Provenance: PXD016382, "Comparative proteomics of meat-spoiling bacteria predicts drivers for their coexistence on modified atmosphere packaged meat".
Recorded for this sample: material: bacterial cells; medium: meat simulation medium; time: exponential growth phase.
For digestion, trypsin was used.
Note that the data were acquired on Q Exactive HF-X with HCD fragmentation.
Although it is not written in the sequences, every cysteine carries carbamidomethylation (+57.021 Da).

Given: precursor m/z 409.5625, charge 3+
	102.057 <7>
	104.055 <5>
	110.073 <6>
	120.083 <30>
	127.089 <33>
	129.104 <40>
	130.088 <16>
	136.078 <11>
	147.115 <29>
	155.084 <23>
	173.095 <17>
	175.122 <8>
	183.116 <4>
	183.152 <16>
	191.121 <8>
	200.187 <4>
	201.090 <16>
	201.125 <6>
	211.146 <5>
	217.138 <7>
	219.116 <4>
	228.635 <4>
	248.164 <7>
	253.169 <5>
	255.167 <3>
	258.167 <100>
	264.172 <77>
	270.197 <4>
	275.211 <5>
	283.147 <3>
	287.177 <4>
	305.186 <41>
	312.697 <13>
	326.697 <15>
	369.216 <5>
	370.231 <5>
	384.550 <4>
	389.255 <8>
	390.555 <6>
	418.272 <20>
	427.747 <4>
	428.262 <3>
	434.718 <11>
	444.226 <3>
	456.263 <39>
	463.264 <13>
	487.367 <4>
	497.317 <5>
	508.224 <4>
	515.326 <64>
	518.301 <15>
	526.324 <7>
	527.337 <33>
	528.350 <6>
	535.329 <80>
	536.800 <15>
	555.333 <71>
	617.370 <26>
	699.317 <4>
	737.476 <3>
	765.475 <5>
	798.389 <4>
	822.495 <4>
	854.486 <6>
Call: GPFADDHLVKK
Certainty: 99%
Molecular formula: C56H87N15O16 | Error: +16.4 ppm | Cleavages seen: 8 of 10 | Source protein: Small ribosomal subunit protein uS19 (rpsS, A0A1D2LH67) | Protein's organism: Brochothrix thermosphacta | Residues the ladder does not order: D6-H7, L8-V9
Marked peaks:
- 147.115: y1
- 275.211: y2
- 487.367: y4
- 370.231: y6++
- 854.486: y7
- 427.747: y7++
- 463.264: y8++
- 536.800: y9++
- 390.555: y10+++
- 155.084: b2
- 129.104: y1-H2O
- 130.088: y1-NH3
- 127.089: a2
- 110.073: H immonium
- 120.083: F immonium